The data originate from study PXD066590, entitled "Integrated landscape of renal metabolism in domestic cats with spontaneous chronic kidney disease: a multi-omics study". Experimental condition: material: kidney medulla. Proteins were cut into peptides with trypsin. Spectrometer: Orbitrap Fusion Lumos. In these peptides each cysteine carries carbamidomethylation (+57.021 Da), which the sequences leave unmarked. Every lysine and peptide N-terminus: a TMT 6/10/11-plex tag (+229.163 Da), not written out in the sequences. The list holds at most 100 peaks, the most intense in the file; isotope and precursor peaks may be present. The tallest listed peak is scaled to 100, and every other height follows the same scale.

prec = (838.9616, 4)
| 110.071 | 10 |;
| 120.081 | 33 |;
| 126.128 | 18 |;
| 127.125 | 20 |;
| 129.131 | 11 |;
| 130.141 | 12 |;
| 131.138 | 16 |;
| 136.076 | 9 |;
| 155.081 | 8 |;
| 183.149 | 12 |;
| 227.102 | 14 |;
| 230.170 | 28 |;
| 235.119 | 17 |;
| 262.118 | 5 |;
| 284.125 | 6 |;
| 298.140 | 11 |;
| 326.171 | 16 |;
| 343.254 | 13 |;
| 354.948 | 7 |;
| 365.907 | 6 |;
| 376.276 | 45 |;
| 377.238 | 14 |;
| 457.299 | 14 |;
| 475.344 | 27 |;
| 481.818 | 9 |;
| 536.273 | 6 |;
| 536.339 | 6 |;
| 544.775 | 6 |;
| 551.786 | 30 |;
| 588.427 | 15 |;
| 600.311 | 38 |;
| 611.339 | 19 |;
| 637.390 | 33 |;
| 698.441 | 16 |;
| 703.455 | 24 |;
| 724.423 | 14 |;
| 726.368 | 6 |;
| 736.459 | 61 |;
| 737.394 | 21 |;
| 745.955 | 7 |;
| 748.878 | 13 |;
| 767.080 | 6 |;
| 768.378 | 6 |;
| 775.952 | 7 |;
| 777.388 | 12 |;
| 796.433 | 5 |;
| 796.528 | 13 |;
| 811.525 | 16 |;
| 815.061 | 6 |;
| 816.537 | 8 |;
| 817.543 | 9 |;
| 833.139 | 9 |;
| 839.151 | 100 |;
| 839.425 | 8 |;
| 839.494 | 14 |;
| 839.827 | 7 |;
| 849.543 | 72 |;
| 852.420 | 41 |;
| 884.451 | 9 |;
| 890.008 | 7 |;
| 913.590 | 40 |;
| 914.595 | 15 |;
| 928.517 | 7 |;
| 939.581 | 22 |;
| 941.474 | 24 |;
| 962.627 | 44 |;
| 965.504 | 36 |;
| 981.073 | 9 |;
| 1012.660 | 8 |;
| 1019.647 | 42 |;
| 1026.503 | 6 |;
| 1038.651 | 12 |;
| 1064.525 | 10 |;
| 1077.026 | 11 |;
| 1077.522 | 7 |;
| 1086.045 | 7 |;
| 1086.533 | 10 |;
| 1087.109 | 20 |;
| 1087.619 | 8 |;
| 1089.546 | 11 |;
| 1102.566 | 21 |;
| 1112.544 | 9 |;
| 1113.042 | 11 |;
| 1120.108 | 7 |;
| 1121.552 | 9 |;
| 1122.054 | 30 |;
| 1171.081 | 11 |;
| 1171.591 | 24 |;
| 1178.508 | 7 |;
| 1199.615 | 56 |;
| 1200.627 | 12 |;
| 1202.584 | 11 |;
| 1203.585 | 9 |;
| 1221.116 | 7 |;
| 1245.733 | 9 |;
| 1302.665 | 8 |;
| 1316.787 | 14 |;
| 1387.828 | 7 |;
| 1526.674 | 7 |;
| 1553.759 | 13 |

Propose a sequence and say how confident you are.
FYALCGFGGVLSCGLTHTAVVPLDLVK (0.99)

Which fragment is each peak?
376.276 y1, 475.344 y2, 588.427 y3, 703.455 y4, 816.537 y5, 913.590 y6, 457.299 y6++, 1012.660 y7, 377.238 b1, 611.339 b3, 724.423 b4, 884.451 b5, 941.474 b6, 1202.584 b9, 1121.552 b19++, 1171.081 b20++, 1026.503 b17-H2O++, 1077.026 b18-H2O++, 1112.544 b19-H2O++, 262.118 internal-GFG, 326.171 internal-PLD, 110.071 imm H, 120.081 imm F, 136.076 imm Y, 230.170 cleaved tag, 126.128 tag reporter, 127.125 tag reporter, 129.131 tag reporter, 130.141 tag reporter, 131.138 tag reporter, 914.595 y6 isotope, 1077.522 b18-H2O++ isotope, 1113.042 b19-H2O++ isotope, 1171.591 b20++ isotope, 1203.585 b9 isotope